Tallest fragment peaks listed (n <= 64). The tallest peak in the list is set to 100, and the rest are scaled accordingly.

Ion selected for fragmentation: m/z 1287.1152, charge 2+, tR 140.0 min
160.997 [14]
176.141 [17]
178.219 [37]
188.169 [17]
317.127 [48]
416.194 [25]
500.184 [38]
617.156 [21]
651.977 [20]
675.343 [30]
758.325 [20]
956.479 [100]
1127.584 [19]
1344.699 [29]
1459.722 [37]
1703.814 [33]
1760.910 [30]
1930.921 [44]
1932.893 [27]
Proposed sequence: GMQVINPMGWDAFGLPAENAAVER
Probability correct: 90%
Formula: C113H173N31O34S2; Calculated monoisotopic mass: 2572.2203 Da; Mass error: -1.7 ppm; Matched intensity: 47%; Bond coverage: 6 of 23; From protein: Leucine--tRNA ligase, mitochondrial (LARS2, Q15031); Species: Homo sapiens; Neutral mass: 2572.216 Da; Order taken from the database: G1-Q3, I5-N6, P7-W10, A12-L15, P16-R24
Annotated peaks: b3 = 317.127 | b4 = 416.194 | y9 = 956.479 | y13 = 1344.699 | y14 = 1459.722 | y18 = 1930.921

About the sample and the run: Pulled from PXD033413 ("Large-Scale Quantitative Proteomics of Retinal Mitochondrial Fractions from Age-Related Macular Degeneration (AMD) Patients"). Organism: Homo sapiens. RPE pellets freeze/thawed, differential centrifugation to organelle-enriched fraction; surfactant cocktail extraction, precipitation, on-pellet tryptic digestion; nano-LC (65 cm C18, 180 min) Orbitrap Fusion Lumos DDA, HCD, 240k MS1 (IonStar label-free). Experimental condition: material: retinal pigment epithelium, organelle-enriched fraction; clinical group: no AMD (Minnesota Grading System stage 1). Proteins were subjected to digestion with trypsin. The data come from Orbitrap Fusion Lumos.